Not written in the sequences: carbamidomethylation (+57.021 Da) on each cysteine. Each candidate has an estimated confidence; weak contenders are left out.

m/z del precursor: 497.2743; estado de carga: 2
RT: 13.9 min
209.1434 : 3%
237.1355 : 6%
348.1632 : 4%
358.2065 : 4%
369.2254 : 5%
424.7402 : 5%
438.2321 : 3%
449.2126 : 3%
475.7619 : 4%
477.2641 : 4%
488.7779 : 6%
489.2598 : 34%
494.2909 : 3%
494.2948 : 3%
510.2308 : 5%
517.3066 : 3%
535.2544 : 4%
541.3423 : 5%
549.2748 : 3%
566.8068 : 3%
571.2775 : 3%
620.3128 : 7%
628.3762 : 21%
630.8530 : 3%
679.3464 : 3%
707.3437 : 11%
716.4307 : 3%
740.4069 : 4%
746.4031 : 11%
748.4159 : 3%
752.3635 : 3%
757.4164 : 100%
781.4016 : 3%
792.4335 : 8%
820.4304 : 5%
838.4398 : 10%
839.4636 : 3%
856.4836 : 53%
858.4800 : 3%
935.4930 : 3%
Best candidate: HVESGPLVR - almost certain
Interpreted peaks: 237.14 [b2+], 348.16 [b3-H2O+], 510.23 [b5+], 541.34 [y5+], 628.38 [y6+], 757.42 [y7+], 839.46 [y8-NH3+], 856.48 [y8+]
Further peaks fit a co-eluting peptide: RGYTAASLR/2 at m/z 497.78, with 517.31 [y5+], 549.27 [b5+], 620.31 [b6+], 707.34 [b7+], 820.43 [b8+], 838.44 [y8+]

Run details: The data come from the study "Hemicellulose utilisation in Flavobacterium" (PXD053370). The sample derives from Flavobacterium sp. F52. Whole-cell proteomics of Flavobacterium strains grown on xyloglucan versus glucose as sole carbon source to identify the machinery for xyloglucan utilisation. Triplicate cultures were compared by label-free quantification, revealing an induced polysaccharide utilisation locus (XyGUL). Recorded for this sample: material: whole cells; medium: minimal A medium with glucose. The peptides result from digestion with trypsin. Data were collected on Orbitrap Fusion.